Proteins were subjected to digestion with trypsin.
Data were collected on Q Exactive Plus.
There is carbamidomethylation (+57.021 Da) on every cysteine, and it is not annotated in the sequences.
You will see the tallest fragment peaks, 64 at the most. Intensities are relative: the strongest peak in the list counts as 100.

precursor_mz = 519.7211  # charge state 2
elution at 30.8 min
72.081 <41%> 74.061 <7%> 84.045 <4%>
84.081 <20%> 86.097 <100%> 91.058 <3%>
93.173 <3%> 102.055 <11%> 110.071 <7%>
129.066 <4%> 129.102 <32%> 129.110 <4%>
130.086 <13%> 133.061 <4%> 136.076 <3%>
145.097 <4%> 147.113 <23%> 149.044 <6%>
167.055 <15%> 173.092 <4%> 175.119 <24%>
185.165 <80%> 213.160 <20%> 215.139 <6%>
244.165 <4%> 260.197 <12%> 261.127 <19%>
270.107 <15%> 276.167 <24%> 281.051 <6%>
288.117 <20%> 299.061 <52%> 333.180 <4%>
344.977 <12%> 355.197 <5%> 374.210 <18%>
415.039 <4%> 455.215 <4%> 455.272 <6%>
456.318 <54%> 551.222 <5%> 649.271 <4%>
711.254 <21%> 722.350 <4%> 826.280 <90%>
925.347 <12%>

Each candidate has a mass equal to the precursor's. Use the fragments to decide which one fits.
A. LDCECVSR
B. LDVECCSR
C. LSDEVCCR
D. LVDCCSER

D

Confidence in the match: very strong
Annotation:
imm. V 72.081
imm. E-18 84.045
imm. L/I 86.097
imm. E 102.055
y1 175.119
a2 185.165
b2 213.160
y4 551.222
y5 711.254
y6 826.280
y7 925.347